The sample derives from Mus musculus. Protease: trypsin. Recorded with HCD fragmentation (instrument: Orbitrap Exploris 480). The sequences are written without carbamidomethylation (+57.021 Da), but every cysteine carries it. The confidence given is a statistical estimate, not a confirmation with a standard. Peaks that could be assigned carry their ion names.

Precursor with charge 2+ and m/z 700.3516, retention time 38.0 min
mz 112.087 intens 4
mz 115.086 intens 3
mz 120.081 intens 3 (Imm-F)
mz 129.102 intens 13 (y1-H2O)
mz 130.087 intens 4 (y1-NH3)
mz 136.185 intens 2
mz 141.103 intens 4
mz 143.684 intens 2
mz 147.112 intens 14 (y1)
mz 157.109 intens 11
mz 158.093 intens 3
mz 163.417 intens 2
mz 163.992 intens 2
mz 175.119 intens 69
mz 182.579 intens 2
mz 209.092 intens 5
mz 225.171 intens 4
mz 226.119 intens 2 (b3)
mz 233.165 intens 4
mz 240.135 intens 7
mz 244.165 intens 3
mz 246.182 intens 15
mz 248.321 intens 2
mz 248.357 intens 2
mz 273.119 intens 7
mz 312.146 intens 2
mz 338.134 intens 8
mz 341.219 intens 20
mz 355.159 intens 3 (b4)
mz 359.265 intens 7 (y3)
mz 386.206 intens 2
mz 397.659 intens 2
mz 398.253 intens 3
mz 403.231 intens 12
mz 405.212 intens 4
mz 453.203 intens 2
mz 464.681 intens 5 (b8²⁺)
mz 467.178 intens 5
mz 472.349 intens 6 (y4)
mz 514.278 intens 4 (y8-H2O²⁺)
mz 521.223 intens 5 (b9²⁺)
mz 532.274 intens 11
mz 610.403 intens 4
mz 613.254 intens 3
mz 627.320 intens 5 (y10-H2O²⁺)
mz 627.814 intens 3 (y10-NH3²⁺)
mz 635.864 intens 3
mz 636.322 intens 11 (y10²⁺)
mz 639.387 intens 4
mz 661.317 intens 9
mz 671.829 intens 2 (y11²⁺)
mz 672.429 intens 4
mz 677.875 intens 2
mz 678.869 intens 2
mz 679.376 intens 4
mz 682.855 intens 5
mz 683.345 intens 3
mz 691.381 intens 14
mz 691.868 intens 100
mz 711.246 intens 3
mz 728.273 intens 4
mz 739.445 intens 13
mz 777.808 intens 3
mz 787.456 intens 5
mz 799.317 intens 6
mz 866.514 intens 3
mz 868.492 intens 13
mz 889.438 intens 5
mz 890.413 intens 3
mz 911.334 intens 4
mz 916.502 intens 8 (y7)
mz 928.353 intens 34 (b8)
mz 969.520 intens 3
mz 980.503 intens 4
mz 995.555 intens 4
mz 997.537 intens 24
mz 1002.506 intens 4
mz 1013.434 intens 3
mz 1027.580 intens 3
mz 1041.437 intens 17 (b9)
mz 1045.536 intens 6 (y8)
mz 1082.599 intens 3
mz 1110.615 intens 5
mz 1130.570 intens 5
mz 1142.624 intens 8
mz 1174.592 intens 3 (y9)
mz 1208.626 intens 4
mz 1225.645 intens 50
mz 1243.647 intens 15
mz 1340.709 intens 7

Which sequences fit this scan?
GAPEEHCFLVLK, high
Another precursor seems to contribute: RIQLVEEELDR [z=2] - y1 175.12, y3 403.23, b5 610.40, b6 739.45, y8 1002.51, b9 1110.62, y10 1243.65